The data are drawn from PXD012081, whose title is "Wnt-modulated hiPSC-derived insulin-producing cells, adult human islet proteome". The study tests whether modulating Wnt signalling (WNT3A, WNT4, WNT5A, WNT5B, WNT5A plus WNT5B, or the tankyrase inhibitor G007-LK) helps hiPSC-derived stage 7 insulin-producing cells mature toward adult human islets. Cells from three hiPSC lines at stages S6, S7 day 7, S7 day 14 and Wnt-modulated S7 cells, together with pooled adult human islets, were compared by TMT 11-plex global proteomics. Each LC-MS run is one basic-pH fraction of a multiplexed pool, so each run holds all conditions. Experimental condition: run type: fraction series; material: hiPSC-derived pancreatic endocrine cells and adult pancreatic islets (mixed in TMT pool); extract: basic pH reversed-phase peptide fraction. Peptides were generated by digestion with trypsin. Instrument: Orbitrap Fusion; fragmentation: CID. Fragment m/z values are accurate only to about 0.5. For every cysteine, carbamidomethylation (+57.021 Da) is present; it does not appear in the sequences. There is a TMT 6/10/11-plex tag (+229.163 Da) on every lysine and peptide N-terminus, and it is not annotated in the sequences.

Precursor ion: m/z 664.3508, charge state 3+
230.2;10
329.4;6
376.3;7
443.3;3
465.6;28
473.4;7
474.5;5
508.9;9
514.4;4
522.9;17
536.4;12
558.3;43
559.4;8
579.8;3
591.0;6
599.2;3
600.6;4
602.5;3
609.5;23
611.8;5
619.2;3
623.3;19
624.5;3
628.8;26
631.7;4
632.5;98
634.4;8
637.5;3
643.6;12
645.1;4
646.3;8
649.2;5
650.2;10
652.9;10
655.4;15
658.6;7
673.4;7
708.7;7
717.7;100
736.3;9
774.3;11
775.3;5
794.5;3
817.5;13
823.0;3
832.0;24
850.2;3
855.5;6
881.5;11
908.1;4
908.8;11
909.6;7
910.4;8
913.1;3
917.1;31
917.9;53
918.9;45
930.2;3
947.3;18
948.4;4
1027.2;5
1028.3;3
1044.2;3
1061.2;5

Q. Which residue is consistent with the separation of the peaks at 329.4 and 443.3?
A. Gap of 113.9 observed, consistent with residue mass 114.0 for asparagine (N).

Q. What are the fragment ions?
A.
  376.3 y(1) +K
  536.4 y(2) +C
  623.3 y(3) +S
  736.3 y(4) +L
  609.5 y(8)^2
  717.7 y(10)^2 +SE
  832.0 y(12)^2 +ND
  329.4 b(1) +V
  443.3 b(2) +N
  558.3 b(3) +D
  774.3 b(5) +SE
  522.9 b(7)^2 +RN
  628.8 b(9)^2 +PN
  559.4 b(3) iso1
  624.5 y(3) iso1
  775.3 b(5) iso1

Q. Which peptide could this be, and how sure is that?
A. VNDSERNPNLSCK
Estimated confidence: 0.99

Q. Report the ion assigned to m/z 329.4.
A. m/z 329.4 is labelled b(1), which refers to the first residue (V), charge 1+.

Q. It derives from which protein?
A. Zinc finger TRAF-type-containing protein 1 (ZFTRAF1, P0DTL6), residues 310 to 322.